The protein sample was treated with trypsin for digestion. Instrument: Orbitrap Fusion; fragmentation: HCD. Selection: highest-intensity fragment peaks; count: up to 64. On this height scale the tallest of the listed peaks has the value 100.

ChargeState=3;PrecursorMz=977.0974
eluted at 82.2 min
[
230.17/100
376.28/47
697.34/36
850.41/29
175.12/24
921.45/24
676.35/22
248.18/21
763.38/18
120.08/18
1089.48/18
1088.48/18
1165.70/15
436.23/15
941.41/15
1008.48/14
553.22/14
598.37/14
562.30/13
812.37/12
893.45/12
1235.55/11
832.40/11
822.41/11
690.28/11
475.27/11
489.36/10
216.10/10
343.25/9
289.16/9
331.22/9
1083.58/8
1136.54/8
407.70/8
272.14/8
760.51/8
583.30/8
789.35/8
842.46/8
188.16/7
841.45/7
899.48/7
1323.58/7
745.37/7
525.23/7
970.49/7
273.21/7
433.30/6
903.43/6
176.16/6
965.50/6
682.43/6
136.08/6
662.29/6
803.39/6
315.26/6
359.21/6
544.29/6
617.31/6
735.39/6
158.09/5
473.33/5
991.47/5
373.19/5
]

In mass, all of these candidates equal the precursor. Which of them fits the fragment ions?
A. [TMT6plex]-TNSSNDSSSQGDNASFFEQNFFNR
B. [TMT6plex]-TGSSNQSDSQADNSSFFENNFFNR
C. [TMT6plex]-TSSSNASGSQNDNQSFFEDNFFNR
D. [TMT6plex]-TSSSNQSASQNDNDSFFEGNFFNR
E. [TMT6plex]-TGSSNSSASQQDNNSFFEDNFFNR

E. Totals of matched b and y ions: 6 for A, 9 for B, 13 for C, 7 for D and 18 for E.

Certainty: firm
Marked peaks: tag ion 230.17 | y5 697.34 | b7 850.41 | y1 175.12 | b8 921.45 | b5 676.35 | b6 763.38 | Imm-F 120.08 | y8 13C 1089.48 | y8 1088.48 | y3 436.23 | y7 941.41 | b9 1008.48 | b4 562.30 | y6 812.37 | a8 893.45 | y9 1235.55 | b7-H2O 832.40 | a7 822.41 | b3 475.27 | internal SQ 216.10 | y2 289.16 | b1 331.22 | b10 1136.54 | y2-NH3 272.14 | y4 583.30 | b6-H2O 745.37 | b8-H2O 903.43 | b4-H2O 544.29 | a6 735.39 | y1-NH3 158.09